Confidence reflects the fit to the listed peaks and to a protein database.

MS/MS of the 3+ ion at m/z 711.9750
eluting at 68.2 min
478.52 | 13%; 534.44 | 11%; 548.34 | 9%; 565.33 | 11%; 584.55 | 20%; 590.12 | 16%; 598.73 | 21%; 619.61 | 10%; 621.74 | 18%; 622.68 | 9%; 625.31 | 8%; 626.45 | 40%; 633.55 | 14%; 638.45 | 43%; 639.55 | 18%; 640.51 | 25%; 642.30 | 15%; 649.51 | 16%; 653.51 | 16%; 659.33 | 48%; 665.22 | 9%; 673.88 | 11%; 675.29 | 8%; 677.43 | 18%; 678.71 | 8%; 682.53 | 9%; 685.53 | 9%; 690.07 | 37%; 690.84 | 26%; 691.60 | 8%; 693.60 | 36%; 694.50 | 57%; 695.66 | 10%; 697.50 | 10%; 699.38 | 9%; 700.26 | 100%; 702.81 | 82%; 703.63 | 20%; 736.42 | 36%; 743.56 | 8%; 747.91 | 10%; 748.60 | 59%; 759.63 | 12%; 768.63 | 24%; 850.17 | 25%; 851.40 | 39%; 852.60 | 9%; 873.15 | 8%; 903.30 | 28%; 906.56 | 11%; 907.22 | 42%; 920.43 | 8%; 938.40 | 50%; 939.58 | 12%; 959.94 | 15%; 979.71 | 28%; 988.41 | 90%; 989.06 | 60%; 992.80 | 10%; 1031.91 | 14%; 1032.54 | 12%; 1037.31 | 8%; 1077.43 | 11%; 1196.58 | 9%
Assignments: 700.26 (y12++) | 768.63 (y13++ +H) | 850.17 (y14++ +Y) | 907.22 (y15++ +N) | 988.41 (y16++ +Y) | 659.33 (y16+++) | 1031.91 (y17++ +S) | 736.42 (b6+) | 1077.43 (b9+ +PDE) | 920.43 (a8+)
Sequence: ASYNYHPDELSDSDSNWK(+6.02)
Confidence: 70%
Observed mass: 2132.903 Da

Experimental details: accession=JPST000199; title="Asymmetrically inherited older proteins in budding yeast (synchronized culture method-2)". Species: Saccharomyces cerevisiae. Conditions of this sample: run type: fraction series; material: daughter cells; time: one synchronized cell cycle from virgin G1 cells; fraction: 3. Proteins were proteolysed with trypsin. Mass spectrometer: LTQ Orbitrap. Fragments were measured at unit resolution, so match them within 0.5 m/z.